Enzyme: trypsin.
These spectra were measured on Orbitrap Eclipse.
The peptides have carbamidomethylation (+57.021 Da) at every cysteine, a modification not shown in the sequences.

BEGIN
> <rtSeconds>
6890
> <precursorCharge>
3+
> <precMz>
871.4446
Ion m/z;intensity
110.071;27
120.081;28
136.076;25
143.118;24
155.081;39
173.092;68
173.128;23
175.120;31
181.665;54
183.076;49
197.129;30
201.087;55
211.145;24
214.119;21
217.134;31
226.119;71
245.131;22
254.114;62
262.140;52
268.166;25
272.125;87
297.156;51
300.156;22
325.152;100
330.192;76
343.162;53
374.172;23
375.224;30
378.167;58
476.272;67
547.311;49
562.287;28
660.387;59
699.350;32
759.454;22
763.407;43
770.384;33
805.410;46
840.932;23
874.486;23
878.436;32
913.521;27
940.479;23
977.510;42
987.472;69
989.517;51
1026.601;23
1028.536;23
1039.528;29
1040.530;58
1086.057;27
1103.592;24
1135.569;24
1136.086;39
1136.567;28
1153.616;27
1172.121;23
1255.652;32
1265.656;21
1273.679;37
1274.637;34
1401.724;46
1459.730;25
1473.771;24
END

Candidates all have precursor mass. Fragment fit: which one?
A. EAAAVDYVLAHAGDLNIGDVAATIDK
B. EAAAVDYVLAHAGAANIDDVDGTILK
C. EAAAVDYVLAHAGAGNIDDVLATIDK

C

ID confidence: firm
Annotated peaks:
| m/z | ion |
|---|---|
| 110.071 | immonium H |
| 136.076 | immonium Y |
| 173.092 | a2 |
| 183.076 | b2-H2O |
| 201.087 | b2 |
| 214.119 | int(AAA) |
| 254.114 | b3-H2O |
| 262.140 | y2 |
| 272.125 | b3 |
| 325.152 | b4-H2O |
| 343.162 | b4 |
| 375.224 | y3 |
| 378.167 | int(VDY) |
| 476.272 | y4 |
| 547.311 | y5 |
| 660.387 | y6 |
| 759.454 | y7 |
| 805.410 | y16++ |
| 840.932 | y17++ |
| 874.486 | y8 |
| 989.517 | y9 |
| 1028.536 | y20++ |
| 1086.057 | y21++ |
| 1255.652 | y12-H2O |
| 1273.679 | y12 |
| 1401.724 | y14 |